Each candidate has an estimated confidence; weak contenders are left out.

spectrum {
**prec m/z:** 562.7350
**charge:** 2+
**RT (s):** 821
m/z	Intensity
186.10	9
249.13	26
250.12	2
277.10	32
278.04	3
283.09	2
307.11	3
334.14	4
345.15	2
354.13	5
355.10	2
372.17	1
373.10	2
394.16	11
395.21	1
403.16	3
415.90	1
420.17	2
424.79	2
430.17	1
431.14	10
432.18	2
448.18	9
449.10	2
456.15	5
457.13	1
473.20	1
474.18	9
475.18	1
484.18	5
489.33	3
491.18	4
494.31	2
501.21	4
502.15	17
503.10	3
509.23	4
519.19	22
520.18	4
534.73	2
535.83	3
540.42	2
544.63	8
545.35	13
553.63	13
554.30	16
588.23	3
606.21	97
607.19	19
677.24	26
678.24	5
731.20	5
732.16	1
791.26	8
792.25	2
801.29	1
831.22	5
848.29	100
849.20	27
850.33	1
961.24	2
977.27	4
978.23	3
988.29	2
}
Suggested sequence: FEGNAPDSC(cam)K - very high, 99%
Mods: carbamidomethylation on C9 | Precursor mass error: -4.4 ppm | Matched intensity: 80% | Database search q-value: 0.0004 | Cleavage: one end was not made by the enzyme | Order not shown by the fragments: C9-K10
Assignments:
m/z 249.13: a2
m/z 277.10: b2
m/z 307.11: y2
m/z 334.14: b3
m/z 394.16: y3
m/z 395.21: y3 13C
m/z 424.79: y8^2
m/z 431.14: b4-NH3
m/z 432.18: b4-NH3 13C
m/z 448.18: b4
m/z 449.10: b4 13C
m/z 489.33: y9^2
m/z 501.21: b5-H2O
m/z 502.15: b5-NH3
m/z 503.10: b5-NH3 13C
m/z 509.23: y4
m/z 519.19: b5
m/z 520.18: b5 13C
m/z 553.63: precursor-H2O^2
m/z 606.21: y5
m/z 607.19: y5 13C
m/z 677.24: y6
m/z 678.24: y6 13C
m/z 731.20: b7
m/z 732.16: b7 13C
m/z 791.26: y7
m/z 792.25: y7 13C
m/z 831.22: y8-NH3
m/z 848.29: y8
m/z 849.20: y8 13C
m/z 977.27: y9

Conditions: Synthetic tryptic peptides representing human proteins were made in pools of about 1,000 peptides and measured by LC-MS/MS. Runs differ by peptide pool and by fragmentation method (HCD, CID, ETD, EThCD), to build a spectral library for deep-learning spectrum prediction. Conditions of this sample: run type: standard; material: synthetic tryptic peptide pool. Instrument: Orbitrap Fusion ETD, CID. Expect fragment mass errors of up to 0.5 m/z. Sample: chemically synthesised peptides.